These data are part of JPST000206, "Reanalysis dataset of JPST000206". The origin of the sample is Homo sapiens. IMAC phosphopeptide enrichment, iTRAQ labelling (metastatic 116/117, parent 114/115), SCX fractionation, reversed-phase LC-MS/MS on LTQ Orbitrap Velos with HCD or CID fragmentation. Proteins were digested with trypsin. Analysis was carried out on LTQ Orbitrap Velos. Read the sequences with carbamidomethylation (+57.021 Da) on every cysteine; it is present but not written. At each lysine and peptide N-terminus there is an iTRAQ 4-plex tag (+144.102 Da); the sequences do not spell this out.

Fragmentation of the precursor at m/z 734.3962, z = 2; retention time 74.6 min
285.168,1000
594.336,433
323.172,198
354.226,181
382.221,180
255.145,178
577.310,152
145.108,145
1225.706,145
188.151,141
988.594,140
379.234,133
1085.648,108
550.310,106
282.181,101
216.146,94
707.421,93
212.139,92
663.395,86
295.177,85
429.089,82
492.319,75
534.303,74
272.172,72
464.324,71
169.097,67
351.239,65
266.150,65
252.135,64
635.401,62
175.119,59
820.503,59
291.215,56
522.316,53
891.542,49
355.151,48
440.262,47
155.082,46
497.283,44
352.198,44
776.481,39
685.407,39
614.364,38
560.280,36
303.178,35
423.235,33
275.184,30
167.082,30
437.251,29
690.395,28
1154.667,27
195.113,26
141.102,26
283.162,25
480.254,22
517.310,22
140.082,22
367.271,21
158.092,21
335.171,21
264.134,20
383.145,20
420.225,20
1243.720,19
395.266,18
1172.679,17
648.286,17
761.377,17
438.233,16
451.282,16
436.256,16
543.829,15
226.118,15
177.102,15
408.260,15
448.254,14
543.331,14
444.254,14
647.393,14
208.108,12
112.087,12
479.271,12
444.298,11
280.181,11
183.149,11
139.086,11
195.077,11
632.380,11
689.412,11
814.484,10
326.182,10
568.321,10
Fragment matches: {"y1": 175.119, "y2": 272.172, "y4": 440.262, "y5": 497.283, "y6": 594.336, "y7": 707.421, "y8": 820.503, "y9": 891.542, "y10": 988.594, "y11": 1085.648, "y11++": 543.331, "b1": 216.146, "b2": 383.145, "b5": 648.286, "b6": 761.377, "y1-NH3": 158.092, "y2-NH3": 255.145, "y3-NH3": 326.182, "y4-NH3": 423.235, "y5-NH3": 480.254, "y6-NH3": 577.310, "y7-NH3": 690.395, "y12-H3PO4": 1154.667, "b2-H3PO4": 285.168, "b3-H3PO4": 382.221, "b4-H3PO4": 479.271, "b5-H3PO4": 550.310, "b6-H3PO4": 663.395, "b7-H3PO4": 776.481, "a1": 188.151, "a2": 355.151, "p-H3PO4++": 685.407, "internal-PA-CO": 141.102, "internal-PG": 155.082, "internal-PA": 169.097, "internal-PP": 195.113, "internal-GPA": 226.118, "internal-PGP": 252.135, "internal-PPA": 266.150, "internal-PAL": 282.181, "internal-PGPA": 323.172, "internal-PPAL": 379.234, "internal-PALL": 395.266, "internal-PGPAP": 420.225, "internal-PPALL": 492.319, "immonium R-NH3": 112.087, "whole tag": 145.108, "y11++ 13C": 543.829}
Best candidate: AS[+79.9663]PPALLPGPAPR (99%)
Modified residues: phosphorylation on S2; Calculated monoisotopic mass: 1466.7769 Da; Precursor mass error: +0.7 ppm; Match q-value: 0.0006; Source protein: Ankyrin repeat domain-containing protein SOWAHB (SOWAHB, A6NEL2); Organism: Homo sapiens; Neutral mass: 1466.778 Da; Order not shown by the fragments: P10-A11